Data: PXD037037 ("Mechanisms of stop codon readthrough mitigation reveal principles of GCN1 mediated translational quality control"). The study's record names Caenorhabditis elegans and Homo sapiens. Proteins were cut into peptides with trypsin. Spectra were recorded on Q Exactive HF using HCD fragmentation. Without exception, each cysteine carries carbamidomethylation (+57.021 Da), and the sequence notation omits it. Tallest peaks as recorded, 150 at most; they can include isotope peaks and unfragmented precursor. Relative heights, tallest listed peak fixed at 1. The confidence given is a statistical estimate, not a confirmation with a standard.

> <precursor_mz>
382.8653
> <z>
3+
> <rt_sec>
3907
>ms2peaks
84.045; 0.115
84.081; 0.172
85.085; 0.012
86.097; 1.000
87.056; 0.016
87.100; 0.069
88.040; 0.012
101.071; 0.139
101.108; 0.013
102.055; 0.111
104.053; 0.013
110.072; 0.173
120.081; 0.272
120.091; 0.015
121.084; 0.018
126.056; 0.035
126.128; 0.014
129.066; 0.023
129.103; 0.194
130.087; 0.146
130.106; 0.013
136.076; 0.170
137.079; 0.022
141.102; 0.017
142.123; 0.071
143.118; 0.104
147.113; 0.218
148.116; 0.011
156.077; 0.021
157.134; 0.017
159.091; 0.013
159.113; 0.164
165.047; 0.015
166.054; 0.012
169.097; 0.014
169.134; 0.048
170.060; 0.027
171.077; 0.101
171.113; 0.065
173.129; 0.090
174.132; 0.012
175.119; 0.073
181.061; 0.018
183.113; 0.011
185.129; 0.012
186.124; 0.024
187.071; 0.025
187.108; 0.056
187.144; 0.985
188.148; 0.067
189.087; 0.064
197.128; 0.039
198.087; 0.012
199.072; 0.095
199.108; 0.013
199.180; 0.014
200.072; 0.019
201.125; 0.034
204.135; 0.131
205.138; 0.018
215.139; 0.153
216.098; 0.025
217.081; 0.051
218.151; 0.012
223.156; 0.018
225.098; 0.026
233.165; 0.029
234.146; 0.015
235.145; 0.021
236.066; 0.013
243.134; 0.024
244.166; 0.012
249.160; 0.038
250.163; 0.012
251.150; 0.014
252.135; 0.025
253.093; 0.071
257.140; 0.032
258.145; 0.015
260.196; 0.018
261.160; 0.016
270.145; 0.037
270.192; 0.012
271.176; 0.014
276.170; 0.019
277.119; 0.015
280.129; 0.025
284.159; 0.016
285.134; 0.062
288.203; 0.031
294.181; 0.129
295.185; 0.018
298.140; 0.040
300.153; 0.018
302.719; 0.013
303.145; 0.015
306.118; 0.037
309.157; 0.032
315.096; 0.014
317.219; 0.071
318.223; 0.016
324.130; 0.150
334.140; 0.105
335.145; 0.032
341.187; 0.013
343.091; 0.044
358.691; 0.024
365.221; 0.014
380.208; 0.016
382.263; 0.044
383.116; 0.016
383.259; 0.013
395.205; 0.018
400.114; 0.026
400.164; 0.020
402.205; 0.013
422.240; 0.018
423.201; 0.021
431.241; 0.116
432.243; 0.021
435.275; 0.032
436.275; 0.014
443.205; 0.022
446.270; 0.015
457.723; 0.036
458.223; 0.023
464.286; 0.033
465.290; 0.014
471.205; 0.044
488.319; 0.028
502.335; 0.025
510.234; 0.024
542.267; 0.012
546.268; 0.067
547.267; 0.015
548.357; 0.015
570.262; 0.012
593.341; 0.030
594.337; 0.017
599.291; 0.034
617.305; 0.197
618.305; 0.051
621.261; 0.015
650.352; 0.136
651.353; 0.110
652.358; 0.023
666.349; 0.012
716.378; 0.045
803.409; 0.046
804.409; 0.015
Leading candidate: TIESVADHFK (very high, 99%)
Molecular formula: C51H79N13O17 | Precursor error: +2.1 ppm | Bonds covered: 8 of 9 | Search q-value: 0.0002 | Organism: Caenorhabditis elegans | Residues the ladder does not order: T1-I2
Fragment matches: 86.097 -> imm L/I; 187.144 -> a2; 120.081 -> imm F; 147.113 -> y1; 617.305 -> y5; 129.103 -> y1-H2O; 110.072 -> imm H; 84.081 -> imm K-NH3; 159.113 -> int SV-CO; 215.139 -> b2; 324.130 -> int ADH; 130.087 -> y1-NH3; 294.181 -> y2; 431.241 -> y3; 84.045 -> imm E-H2O; 102.055 -> imm E; 143.118 -> int VA-CO; 199.072 -> int ES-H2O; 253.093 -> int DH; 87.100 -> imm L/I+i; 546.268 -> y4; 188.148 -> a2+i; 171.113 -> int VA; 189.087 -> int ES-CO; 285.134 -> int HF; 187.108 -> int SV; 217.081 -> int ES; 618.305 -> y5+i; 803.409 -> y7; 716.378 -> y6; 197.128 -> b2-H2O; 457.723 -> y8-H2O(2+); 599.291 -> y5-H2O; 257.140 -> int HF-CO; 309.157 -> y5(2+); 225.098 -> int DH-CO; 187.071 -> int AD; 243.134 -> int IE; 358.691 -> y6(2+); 458.223 -> y8-H2O(2+)+i; 432.243 -> y3+i; 423.201 -> int VADH; 400.164 -> int DHF; 276.170 -> y2-H2O; 295.185 -> y2+i; 121.084 -> imm F+i; 300.153 -> y5-H2O(2+); 547.267 -> y4+i; 258.145 -> int SVA; 804.409 -> y7+i; 169.097 -> int SV-H2O; 402.205 -> y7(2+); 130.106 -> y1-H2O+i; 101.108 -> imm K; 88.040 -> imm D; 85.085 -> imm K-NH3+i; 148.116 -> y1+i